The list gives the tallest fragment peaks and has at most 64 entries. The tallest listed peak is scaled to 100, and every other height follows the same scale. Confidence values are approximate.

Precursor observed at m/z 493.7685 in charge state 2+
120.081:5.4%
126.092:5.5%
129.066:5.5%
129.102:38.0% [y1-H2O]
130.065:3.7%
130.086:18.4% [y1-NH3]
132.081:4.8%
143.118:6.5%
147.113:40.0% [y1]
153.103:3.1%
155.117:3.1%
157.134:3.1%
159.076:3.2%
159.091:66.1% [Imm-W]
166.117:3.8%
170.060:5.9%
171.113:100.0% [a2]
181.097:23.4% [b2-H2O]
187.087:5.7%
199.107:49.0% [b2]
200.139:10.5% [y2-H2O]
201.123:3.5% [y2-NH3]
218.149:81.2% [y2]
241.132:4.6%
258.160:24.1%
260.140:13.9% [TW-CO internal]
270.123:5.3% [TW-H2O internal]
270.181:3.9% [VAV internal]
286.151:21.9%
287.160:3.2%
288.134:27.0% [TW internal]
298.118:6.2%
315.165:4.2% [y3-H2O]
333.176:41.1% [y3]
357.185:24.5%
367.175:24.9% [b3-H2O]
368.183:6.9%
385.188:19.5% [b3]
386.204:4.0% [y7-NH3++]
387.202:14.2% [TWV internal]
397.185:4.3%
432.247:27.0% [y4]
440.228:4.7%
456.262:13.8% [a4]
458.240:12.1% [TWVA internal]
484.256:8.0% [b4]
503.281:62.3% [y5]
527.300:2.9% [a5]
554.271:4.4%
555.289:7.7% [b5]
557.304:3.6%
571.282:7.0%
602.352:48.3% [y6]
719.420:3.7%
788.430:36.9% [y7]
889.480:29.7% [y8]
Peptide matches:
1. PTWVAVDAK [99%]
PTMs: none | Precursor mass error: -0.8 ppm | Explained intensity: 82% | Bonds covered: 8 of 8 | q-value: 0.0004 | Source protein: Small ribosomal subunit protein uS4 (rpsD, Q1LI62) | Cleavage: one end was not made by the enzyme | Order taken from the database: none

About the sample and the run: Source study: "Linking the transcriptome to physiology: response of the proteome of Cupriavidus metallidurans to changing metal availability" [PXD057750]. The specimen is from Cupriavidus metallidurans CH34. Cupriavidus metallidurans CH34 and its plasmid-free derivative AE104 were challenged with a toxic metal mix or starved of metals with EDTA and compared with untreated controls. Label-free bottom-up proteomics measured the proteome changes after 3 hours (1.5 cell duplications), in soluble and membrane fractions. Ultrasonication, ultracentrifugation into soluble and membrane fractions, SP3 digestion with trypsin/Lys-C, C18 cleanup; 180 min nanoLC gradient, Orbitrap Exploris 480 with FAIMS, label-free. Digestion was done with trypsin. The instrument in this experiment was Orbitrap Exploris 480; ions were fragmented by HCD.